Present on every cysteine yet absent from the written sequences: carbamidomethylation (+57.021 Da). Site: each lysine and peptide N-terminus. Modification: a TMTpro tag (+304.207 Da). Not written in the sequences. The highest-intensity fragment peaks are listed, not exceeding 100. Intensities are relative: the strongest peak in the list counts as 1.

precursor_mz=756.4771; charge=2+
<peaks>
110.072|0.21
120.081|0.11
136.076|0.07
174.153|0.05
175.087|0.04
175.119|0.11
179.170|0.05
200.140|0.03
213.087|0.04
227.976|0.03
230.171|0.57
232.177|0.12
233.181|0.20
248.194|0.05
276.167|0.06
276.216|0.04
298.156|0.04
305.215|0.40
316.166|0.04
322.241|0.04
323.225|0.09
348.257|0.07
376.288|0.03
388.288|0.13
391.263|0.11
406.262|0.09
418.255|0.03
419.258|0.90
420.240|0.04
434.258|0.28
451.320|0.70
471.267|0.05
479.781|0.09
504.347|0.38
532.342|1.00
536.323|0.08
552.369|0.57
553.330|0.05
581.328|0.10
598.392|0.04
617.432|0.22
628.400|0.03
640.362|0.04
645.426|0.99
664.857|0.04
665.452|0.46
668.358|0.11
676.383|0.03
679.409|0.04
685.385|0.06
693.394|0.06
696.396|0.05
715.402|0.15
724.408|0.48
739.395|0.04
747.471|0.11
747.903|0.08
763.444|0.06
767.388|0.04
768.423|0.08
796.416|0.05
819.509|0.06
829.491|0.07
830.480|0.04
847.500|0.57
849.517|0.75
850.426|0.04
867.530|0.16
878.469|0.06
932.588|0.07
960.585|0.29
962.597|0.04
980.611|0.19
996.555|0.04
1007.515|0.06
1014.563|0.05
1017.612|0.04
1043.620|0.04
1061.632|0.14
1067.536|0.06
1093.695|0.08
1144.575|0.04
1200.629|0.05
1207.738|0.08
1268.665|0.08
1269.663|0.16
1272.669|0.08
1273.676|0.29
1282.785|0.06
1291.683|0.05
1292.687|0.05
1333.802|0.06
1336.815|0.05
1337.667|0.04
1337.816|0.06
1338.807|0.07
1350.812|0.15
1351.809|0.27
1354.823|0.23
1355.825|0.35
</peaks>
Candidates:
1) NLLW[Oxidation]ITK, probability 30%
2) NLLW[Oxidation]LTK, probability 30%
3) NLIW[Oxidation]LTK, probability 30%
Explained peaks under the best match: whole tag 305.22; int. LW[Oxidation] 316.17; a_1+ 391.26; b_1+ 419.26; y_1+ 451.32; a_2+ 504.35; b_2+ 532.34; y_2+ 552.37; a_3+ 617.43; b_3-NH3+ 628.40; b_3+ 645.43; y_3+ 665.45; prec-H2O++ 747.47; a_4+ 819.51; b_4-H2O+ 829.49; b_4-NH3+ 830.48; b_4+ 847.50; y_4-H2O+ 849.52; y_4+ 867.53; a_5+ 932.59; b_5+ 960.59; y_5-H2O+ 962.60; y_5+ 980.61; b_6-H2O+ 1043.62; b_6+ 1061.63; y_6+ 1093.70

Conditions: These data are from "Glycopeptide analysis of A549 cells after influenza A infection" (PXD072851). The sample: organism: Homo sapiens; influenza A virus; strain: A549; material: cells; fraction: F13. Protease: trypsin. The peptide ions were fragmented by HCD.